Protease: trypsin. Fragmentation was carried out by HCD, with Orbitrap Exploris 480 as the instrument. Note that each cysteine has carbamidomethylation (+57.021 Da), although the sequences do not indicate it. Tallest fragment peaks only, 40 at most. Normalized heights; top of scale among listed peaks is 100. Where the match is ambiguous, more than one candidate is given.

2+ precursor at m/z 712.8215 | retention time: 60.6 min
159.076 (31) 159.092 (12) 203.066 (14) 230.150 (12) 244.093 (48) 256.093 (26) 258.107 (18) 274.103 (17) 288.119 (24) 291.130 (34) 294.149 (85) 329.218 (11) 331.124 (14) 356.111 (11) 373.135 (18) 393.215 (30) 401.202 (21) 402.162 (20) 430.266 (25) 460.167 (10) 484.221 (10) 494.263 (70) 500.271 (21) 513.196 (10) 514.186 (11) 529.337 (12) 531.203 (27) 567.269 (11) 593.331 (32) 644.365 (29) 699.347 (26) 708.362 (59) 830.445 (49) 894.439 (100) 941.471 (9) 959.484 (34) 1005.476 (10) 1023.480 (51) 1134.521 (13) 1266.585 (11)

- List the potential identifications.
  ASDQEWDVTVM(+15.99)K (very high)

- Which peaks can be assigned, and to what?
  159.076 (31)[b_2] 159.092 (12)[imm. W] 203.066 (14)[int(SD)] 230.150 (12)[y_2-CH4SO] 244.093 (48)[int(DQ)] 256.093 (26)[b_3-H2O] 258.107 (18)[int(QE)] 274.103 (17)[b_3] 288.119 (24)[n/a] 291.130 (34)[n/a] 294.149 (85)[y_2] 329.218 (11)[y_3-CH4SO] 331.124 (14)[int(SDQ)] 356.111 (11)[n/a] 373.135 (18)[int(DQE)] 393.215 (30)[y_3] 401.202 (21)[n/a] 402.162 (20)[b_4] 430.266 (25)[y_4-CH4SO] 460.167 (10)[int(SDQE)] 484.221 (10)[n/a] 494.263 (70)[y_4] 500.271 (21)[n/a] 513.196 (10)[b_5-H2O] 514.186 (11)[n/a] 529.337 (12)[y_5-CH4SO] 531.203 (27)[b_5] 567.269 (11)[y_9-H2O++] 593.331 (32)[y_5] 644.365 (29)[y_6-CH4SO] 699.347 (26)[n/a] 708.362 (59)[y_6] 830.445 (49)[y_7-CH4SO] 894.439 (100)[y_7] 941.471 (9)[n/a] 959.484 (34)[y_8-CH4SO] 1005.476 (10)[y_8-H2O] 1023.480 (51)[y_8] 1134.521 (13)[y_9-NH3] 1266.585 (11)[n/a]

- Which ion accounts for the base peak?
  The peak at m/z 894.439 is assigned to y_7, which represents the last 7 residues (WDVTVMK), charge 1+.

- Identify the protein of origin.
  P-type domain-containing protein (RvY_18278-1, A0A1D1W6V6, Ramazzottius varieornatus), residues 358 to 369.

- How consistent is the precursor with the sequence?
  The calculated m/z is 712.8217, so the error is -0.3 ppm.